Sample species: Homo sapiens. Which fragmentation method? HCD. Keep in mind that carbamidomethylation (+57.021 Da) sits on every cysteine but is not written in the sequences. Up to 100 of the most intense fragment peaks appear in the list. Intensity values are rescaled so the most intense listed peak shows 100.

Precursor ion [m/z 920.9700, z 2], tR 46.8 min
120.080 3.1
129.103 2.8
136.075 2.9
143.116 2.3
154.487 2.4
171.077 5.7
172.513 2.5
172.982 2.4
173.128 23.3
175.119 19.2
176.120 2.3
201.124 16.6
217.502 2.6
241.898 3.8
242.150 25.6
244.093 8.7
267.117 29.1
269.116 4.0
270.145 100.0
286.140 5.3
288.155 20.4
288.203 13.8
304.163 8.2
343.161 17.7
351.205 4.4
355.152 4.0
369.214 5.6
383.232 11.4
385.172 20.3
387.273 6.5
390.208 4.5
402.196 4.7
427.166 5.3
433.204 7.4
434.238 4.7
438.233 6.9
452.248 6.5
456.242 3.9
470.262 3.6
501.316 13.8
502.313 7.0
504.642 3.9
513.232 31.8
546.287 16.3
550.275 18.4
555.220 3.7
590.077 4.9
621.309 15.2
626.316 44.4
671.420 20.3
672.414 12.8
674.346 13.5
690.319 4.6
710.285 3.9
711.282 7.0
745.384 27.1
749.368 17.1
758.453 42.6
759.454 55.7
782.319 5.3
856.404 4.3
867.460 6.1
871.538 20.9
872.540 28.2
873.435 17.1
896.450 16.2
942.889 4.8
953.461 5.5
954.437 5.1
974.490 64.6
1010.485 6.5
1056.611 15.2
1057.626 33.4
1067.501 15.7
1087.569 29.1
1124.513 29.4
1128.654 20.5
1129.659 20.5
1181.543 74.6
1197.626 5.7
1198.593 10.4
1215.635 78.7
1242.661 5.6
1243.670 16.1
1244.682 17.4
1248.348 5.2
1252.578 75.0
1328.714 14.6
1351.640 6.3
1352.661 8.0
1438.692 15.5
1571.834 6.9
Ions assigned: 175.119 [y1 +R] | 304.163 [y2 +E] | 433.204 [y3 +E] | 546.287 [y4 +L] | 674.346 [y5 +Q] | 745.384 [y6 +A] | 873.435 [y7 +Q] | 974.490 [y8 +T] | 1087.569 [y9 +L] | 1215.635 [y10 +Q] | 1328.714 [y11 +I] | 171.077 [b2 +[Acetyl]-GA] | 270.145 [b3 +V] | 385.172 [b4 +D] | 513.232 [b5 +Q] | 626.316 [b6 +I] | 867.460 [b8 +QL] | 856.404 [y7-NH3] | 1197.626 [y10-H2O] | 1198.593 [y10-NH3] | 242.150 [a3] | 286.140 [internal-AVD] | 343.161 [internal-VDQ] | 456.242 [internal-VDQI]
Sequence: [Acetyl]-GAVDQIQLTQAQLEER
Confidence: 99%
Modified residues: acetylation on the N-terminus | Elemental formula: C77H129N23O29 | Theoretical neutral mass: 1839.9327 Da | Precursor error: -3.9 ppm | Intensity explained: 39% | Bonds covered: 14 of 15 | Protein match: Caveolae-associated protein 1 (CAVIN1, Q6NZI2) | Neutral mass: 1839.925 Da | Residues the ladder does not order: G1-A2